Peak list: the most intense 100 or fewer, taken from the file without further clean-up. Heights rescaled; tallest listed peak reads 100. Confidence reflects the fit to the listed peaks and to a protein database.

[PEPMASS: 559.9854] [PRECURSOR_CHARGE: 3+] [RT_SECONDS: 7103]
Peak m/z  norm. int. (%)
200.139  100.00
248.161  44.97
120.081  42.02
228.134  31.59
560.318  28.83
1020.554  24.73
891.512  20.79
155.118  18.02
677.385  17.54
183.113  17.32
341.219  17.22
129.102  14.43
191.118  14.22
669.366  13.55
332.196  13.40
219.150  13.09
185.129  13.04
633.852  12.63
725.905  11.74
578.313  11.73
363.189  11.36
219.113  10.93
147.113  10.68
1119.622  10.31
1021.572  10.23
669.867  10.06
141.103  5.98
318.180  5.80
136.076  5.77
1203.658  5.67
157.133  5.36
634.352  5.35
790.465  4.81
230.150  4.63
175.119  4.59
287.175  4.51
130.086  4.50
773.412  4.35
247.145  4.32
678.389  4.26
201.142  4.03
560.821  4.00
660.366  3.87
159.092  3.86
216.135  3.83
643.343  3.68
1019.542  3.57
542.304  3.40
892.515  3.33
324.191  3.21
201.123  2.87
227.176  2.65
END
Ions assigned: a2 (200.139), y2 (248.161), F immonium (120.081), b2 (228.134), y9 (1020.554), y8 (891.512), y6 (677.385), b3 (341.219), y1-H2O (129.102), int AF-CO (191.118), y12 2+ (669.366), int LAF (332.196), int FV-CO (219.150), int LA (185.129), y11 2+ (633.852), y13 2+ (725.905), y5 (578.313), y3 (363.189), int AF (219.113), y1 (147.113), y10 (1119.622), y12 2+ isotope (669.867), int AFV (318.180), int LA-CO (157.133), y11 2+ isotope (634.352), y7 (790.465), y2-H2O (230.150), y1-NH3 (130.086), int FV (247.145), y6 isotope (678.389), a2 isotope (201.142), int SK (216.135), b5-NH3 (542.304), y8 isotope (892.515), b3-NH3 (324.191), int LL (227.176)
ID: NLLAFVETLVSKDTK
Est. probability: 0.99
Other contenders: none close
Modifications: none; Bonds covered: 12 of 14; Residues the ladder does not order: N1-L2, S11-K12

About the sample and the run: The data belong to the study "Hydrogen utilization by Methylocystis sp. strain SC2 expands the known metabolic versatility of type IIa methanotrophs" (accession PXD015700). Taxonomy: Methylocystis hydrogenophila. Recorded for this sample: strain: SC2; material: cells. The digest was prepared with trypsin. The instrument in this experiment was Q Exactive.